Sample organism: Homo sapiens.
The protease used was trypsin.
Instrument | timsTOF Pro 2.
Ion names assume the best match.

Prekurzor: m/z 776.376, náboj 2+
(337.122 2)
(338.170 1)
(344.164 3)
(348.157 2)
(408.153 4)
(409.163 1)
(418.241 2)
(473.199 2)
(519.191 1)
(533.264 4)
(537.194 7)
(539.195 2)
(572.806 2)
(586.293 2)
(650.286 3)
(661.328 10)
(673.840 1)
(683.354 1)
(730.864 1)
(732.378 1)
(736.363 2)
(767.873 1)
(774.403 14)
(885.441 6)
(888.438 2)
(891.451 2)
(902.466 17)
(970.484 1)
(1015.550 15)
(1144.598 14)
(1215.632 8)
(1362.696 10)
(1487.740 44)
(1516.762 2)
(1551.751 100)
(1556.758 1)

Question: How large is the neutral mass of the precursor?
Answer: 1550.737 Da, which is the difference m/z − 1.00728 multiplied by 2.

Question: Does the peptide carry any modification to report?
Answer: Yes, the following: acetylation on the N-terminus and oxidation on M1.

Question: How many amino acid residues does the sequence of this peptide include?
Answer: Residue count: 12.

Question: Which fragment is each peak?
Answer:
418.241,y3
533.264,y4
661.328,y5
774.403,y6
902.466,y7
1015.550,y8
1144.598,y9
572.806,y9++
1215.632,y10
1362.696,y11
337.122,b2
408.153,b3
537.194,b4
650.286,b5
885.441,y7-NH3
473.199,b4-CH4SO
519.191,b4-H2O
767.873,parent-NH3++
1551.751,parent
348.157,internal-FAE

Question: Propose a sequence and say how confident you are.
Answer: (+42.01)-M(+15.99)FAEIQIQDKDR (near certain, 99%)

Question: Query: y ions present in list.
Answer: y3, y4, y5, y6, y7, y8, y9, y10 and y11.

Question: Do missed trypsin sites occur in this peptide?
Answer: Missed cleavages: 1; C-terminal to K10.

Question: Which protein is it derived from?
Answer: All-trans-retinol dehydrogenase [NAD(+)] ADH7 (ADH7, P40394), residues 1 to 12.